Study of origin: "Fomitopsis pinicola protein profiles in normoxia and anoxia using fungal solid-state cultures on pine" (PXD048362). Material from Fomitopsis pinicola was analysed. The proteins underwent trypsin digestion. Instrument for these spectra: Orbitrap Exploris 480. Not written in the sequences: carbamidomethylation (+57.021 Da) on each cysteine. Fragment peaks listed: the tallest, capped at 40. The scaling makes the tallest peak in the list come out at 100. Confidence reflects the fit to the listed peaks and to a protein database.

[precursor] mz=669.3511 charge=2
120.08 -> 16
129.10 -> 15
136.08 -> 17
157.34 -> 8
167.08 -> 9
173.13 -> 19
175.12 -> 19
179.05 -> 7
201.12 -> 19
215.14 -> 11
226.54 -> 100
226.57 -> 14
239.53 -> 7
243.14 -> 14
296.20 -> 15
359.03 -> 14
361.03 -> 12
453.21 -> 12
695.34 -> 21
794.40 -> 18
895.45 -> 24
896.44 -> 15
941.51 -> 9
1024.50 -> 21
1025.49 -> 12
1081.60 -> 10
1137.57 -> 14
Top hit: VTLETVLEYDR, probability 0.99
Mods: none
Calculated monoisotopic mass: 1336.6874 Da
Explained intensity: 48%
Cleavages seen: 7 of 10
Protein match: Uncharacterized protein (FOMPIDRAFT_1116789, S8FY17)
Residues whose order the peaks leave open: V1-T2, L7-E8, Y9-D10
Fragment assignments: imm(Y) (136.08) | a2 (173.13) | y1 (175.12) | b2 (201.12) | int. TL (215.14) | int. LE (243.14) | b3-H2O (296.20) | y3 (453.21) | y5 (695.34) | y6 (794.40) | y7 (895.45) | y8 (1024.50) | y9 (1137.57)